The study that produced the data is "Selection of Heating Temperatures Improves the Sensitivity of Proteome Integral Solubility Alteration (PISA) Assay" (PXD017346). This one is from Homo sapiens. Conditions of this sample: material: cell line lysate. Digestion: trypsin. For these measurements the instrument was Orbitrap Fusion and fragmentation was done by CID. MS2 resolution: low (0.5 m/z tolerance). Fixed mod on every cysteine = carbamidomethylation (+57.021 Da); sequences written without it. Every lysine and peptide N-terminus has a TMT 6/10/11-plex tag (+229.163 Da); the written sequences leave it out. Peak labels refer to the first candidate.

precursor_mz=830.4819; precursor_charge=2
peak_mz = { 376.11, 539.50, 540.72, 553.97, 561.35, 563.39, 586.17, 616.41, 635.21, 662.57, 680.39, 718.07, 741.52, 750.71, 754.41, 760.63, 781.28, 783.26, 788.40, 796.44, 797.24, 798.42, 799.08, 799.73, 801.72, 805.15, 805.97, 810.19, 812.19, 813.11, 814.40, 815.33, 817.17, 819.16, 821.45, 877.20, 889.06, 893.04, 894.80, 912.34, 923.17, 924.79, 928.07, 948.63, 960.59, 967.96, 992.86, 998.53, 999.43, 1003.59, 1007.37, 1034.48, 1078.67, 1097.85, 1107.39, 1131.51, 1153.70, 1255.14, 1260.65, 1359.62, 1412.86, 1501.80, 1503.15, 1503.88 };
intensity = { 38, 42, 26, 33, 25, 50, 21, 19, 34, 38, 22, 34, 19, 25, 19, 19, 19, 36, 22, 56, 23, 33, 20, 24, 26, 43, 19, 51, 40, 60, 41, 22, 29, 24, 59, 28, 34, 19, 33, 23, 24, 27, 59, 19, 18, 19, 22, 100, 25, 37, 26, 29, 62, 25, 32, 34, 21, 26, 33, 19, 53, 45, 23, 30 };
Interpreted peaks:
- y1 +K, 376.11
- y3 +QM, 635.21
- y6 +YSL, 998.53
- y8 +YV, 1260.65
- b3 +GLY, 563.39
- b4 +V, 662.57
- b6 +YS, 912.34
- b8 +LQ, 1153.70
- precursor-H2O 2+, 821.45
- y6 M+1, 999.43
Proposed sequence: GLYVYSLQMK (0.99)
Modified residues: only the fixed ones | Molecular formula: C72[13C]8H128N14[15N]2O19S | Precursor error: +1.3 ppm | Share of listed intensity explained: 20% | Backbone bonds with an ion: 7 of 9 | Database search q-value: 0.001 | From protein: WD repeat-containing protein 41 (WDR41, Q9HAD4) | Protein's organism: Homo sapiens